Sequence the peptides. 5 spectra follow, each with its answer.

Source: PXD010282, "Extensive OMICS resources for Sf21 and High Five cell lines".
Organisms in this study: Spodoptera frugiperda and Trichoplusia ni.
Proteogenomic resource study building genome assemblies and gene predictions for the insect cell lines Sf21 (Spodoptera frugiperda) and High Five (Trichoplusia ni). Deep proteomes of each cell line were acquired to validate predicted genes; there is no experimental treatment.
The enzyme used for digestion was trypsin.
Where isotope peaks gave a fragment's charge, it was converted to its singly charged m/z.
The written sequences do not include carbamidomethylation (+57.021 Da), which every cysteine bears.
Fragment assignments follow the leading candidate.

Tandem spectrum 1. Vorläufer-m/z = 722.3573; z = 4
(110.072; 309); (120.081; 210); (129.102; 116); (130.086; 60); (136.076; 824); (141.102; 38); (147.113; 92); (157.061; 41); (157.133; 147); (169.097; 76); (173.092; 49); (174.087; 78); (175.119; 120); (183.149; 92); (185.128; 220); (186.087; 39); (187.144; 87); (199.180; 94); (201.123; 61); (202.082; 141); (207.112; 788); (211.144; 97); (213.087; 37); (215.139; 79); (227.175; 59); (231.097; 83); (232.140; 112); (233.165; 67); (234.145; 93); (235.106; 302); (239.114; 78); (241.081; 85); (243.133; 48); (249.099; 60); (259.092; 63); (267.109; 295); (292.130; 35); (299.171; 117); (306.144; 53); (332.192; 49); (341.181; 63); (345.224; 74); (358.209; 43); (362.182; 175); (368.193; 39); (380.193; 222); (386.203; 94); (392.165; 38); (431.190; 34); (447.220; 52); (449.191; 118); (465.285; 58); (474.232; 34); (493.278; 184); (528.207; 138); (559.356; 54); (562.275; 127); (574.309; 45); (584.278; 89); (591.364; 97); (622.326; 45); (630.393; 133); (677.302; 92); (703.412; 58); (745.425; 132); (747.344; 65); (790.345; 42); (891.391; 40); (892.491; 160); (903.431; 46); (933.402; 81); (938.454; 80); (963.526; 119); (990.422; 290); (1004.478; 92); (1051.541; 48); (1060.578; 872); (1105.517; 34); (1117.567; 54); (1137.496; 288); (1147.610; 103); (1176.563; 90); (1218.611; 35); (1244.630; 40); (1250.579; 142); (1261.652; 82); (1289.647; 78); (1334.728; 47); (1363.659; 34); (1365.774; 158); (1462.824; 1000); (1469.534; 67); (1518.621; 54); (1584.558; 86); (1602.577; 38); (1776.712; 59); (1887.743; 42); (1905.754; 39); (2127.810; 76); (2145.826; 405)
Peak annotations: imm(H) at 110.072, imm(F) at 120.081, y1-H2O at 129.102, y1-NH3 at 130.086, imm(Y) at 136.076, y1 at 147.113, a2 at 207.112, b2 at 235.106, b3 at 306.144, y3 at 332.192, y4 at 447.220, y5 at 584.278, y6 at 747.344, y8 at 933.402, y9 at 990.422, y10 at 1137.496, y11 at 1250.579, y12 at 1363.659
Possible identities:
1. AYATLTPHPTNNELILFGGEYHN(deam)GQK, 0.90
Calculated monoisotopic mass: 2885.3984 Da

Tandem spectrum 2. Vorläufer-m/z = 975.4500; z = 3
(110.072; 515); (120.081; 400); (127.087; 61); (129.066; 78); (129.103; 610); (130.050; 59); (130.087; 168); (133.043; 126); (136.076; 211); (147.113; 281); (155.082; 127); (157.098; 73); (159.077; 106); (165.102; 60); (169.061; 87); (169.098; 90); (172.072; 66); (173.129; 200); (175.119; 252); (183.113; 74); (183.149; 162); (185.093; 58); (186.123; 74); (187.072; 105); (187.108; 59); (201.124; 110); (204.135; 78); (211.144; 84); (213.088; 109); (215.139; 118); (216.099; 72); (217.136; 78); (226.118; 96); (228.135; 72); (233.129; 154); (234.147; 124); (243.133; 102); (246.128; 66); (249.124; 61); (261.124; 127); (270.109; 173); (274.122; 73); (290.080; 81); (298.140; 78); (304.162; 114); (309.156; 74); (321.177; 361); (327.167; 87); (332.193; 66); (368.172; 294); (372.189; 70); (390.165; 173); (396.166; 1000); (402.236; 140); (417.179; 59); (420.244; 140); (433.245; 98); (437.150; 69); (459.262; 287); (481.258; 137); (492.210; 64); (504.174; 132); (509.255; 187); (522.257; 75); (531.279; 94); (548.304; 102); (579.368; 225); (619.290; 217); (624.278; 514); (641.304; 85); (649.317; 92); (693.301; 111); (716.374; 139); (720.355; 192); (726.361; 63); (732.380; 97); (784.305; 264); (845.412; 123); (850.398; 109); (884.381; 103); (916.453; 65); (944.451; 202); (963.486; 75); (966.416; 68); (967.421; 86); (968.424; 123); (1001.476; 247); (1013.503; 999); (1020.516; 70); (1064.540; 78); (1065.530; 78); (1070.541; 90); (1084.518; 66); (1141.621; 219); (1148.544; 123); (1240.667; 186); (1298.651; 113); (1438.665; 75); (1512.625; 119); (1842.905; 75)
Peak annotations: imm(F) at 120.081, a2 at 129.103, imm(C(cam)) at 133.043, b2 at 157.098, y1 at 175.119, int(PAE) at 298.140, b4 at 372.189, int(CEF) at 437.150, int(CLDD) at 504.174, y7 at 716.374, y8 at 845.412, y9 at 916.453, y10 at 1013.503, y12 at 1240.667, y17 at 1842.905
Possible identities:
1. VGNTCCEFICLDDVVKPAEGAEANVR picked at isotope +1, 0.90
Calculated monoisotopic mass: 2922.3310 Da

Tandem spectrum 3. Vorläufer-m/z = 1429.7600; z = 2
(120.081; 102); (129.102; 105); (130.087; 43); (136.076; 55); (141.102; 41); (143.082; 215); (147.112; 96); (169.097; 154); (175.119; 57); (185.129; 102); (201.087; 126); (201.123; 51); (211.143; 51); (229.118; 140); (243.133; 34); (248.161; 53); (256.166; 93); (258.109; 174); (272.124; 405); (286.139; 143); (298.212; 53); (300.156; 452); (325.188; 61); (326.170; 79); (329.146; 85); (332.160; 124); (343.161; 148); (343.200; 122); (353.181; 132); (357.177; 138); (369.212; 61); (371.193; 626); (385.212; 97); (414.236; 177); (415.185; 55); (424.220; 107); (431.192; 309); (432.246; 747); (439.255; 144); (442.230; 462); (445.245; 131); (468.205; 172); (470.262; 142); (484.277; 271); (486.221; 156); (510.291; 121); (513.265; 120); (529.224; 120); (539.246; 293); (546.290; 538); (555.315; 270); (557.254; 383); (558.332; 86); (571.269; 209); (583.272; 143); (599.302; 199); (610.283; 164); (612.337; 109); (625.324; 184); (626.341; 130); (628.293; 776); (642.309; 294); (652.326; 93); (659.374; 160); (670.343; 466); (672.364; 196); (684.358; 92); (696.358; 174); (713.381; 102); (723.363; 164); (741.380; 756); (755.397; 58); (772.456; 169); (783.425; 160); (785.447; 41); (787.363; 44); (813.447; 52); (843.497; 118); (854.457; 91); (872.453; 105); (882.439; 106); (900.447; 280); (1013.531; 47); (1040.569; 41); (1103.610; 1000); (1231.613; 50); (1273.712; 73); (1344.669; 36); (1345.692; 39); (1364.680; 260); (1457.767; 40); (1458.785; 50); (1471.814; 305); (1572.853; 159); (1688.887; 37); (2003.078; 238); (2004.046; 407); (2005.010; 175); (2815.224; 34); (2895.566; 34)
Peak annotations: imm(F) at 120.081, y1-H2O at 129.102, y1-NH3 at 130.087, imm(Y) at 136.076, int(PA-CO) at 141.102, b2 at 143.082, y1 at 147.112, int(PA) at 169.097, int(AL) at 185.129, int(AE) at 201.087, int(EV-CO) at 201.123, int(LP) at 211.143, int(EV) at 229.118, y2 at 248.161, int(ADA) at 258.109, b3 at 272.124, int(VAD) at 286.139, int(ALL) at 298.212, int(AEV) at 300.156, int(INP) at 325.188, int(PYA) at 332.160, a4 at 343.200, b4-H2O at 353.181, int(VADA) at 357.177, int(PTGL) at 369.212, b4 at 371.193, y4-H2O at 414.236, int(EVAD) at 415.185, b5-H2O at 424.220, int(PAFD) at 431.192, y4 at 432.246, b5 at 442.230, int(LPYA) at 445.245, b6-H2O at 539.246, y5 at 546.290, b6 at 557.254, int(PYALI) at 558.332, b7-H2O at 610.283, b7 at 628.293, y6 at 659.374, a8 at 713.381, b8-H2O at 723.363, b8 at 741.380, y7 at 772.456, y8 at 843.497, b9 at 854.457, y10 at 1103.610, y12 at 1273.712, y14 at 1471.814, y15 at 1572.853
Possible identities:
1. AAEVADALLPAFDTPTGLPYALINPSTK picked at isotope +2, 0.99
Calculated monoisotopic mass: 2855.4957 Da

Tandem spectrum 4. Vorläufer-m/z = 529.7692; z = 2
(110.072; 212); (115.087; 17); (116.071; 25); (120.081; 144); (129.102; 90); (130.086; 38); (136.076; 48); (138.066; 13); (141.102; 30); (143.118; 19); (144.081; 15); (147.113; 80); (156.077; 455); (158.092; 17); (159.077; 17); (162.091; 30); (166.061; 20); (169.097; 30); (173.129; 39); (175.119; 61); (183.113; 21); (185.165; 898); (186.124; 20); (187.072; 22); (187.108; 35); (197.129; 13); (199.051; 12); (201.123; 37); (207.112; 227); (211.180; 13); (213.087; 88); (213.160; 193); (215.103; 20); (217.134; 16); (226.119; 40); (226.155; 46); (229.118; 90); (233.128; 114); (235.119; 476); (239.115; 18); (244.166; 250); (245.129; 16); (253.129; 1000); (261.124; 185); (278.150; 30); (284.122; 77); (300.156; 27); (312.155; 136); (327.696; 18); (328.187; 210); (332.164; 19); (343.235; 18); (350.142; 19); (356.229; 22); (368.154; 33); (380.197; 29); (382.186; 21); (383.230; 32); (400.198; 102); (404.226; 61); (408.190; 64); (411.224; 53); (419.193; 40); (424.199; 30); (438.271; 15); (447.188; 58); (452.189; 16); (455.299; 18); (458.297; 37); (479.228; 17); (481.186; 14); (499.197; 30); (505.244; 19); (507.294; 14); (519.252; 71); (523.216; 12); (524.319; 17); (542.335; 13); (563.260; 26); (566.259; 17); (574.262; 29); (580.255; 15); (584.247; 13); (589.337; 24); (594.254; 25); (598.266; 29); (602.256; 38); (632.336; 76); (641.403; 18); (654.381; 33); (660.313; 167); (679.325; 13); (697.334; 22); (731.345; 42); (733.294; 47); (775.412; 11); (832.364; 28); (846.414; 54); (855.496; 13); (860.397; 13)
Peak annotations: imm(H) at 110.072, imm(F) at 120.081, imm(Y) at 136.076, y1-H2O at 138.066, int(AP-CO) at 141.102, y1 at 156.077, int(DA-CO) at 159.077, int(AP) at 169.097, a2 at 185.165, int(DA) at 187.072, int(ID-CO) at 201.123, b2 at 213.160, int(FP-CO) at 217.134, int(ID) at 229.118, int(PY-CO) at 233.128, y2-H2O at 235.119, int(FP) at 245.129, y2 at 253.129, int(PY) at 261.124, int(DAP) at 284.122, int(IDA) at 300.156, b3 at 328.187, y3-H2O at 382.186, y3 at 400.198, int(PYF) at 408.190, int(DAPY) at 447.188, int(APYF) at 479.228, int(PYFP) at 505.244, y4 at 563.260, y5 at 660.313, y6 at 731.345
Possible identities:
1. VIDAPYFPH, 0.99
Calculated monoisotopic mass: 1057.5233 Da | Protein match: Ran GTPase-activating protein 1-like (LOC118280961, A0A9R0F2E7)

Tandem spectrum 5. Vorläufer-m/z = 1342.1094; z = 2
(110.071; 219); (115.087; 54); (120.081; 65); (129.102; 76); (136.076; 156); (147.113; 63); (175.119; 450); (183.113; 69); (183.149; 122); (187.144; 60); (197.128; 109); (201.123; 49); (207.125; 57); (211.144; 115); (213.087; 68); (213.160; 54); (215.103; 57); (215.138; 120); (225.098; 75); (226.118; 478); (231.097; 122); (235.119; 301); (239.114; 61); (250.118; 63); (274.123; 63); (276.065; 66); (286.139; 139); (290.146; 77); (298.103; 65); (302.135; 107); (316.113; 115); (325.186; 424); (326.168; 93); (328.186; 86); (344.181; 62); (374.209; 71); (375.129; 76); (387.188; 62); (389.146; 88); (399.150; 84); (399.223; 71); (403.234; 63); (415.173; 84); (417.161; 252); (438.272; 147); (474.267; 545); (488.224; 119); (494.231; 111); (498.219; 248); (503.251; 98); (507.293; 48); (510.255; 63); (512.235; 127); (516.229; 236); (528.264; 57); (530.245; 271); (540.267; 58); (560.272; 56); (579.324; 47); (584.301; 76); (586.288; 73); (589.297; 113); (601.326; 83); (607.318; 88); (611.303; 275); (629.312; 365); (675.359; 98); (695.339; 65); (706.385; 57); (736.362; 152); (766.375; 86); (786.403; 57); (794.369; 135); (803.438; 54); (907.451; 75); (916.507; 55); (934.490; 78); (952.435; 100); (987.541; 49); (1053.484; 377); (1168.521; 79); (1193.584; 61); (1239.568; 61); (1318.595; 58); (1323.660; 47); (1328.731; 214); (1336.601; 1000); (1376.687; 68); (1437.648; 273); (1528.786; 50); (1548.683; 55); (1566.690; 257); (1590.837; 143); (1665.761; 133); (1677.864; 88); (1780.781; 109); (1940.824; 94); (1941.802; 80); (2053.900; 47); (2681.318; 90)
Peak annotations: imm(F) at 120.081, y1 at 175.119, a2 at 187.144, b2-H2O at 197.128, int(TE-H2O) at 213.087, int(VI) at 213.160, int(DV) at 215.103, b2 at 215.138, int(TE) at 231.097, int(IC) at 274.123, int(CD) at 276.065, int(ADV) at 286.139, y2 at 290.146, int(EAD-H2O) at 298.103, int(TEA) at 302.135, int(EAD) at 316.113, b3-H2O at 326.168, int(DVI) at 328.186, b3 at 344.181, int(ICD) at 389.146, int(ADVI) at 399.223, y3 at 403.234, int(TEAD) at 417.161, y4 at 474.267, b5-H2O at 512.235, b5 at 530.245, y5 at 589.297, b6-H2O at 611.303, b6 at 629.312, y6 at 736.362, y8 at 952.435, y9 at 1053.484, y10 at 1168.521, y12-H2O at 1318.595, y12 at 1336.601, y13 at 1437.648, y14-H2O at 1548.683, y14 at 1566.690, y15 at 1665.761, y16 at 1780.781, y17 at 1940.824, y18 at 2053.900
Possible identities:
1. ITEADVICDVETPADTSEFDALDR picked at isotope +1, 0.99
Calculated monoisotopic mass: 2681.2014 Da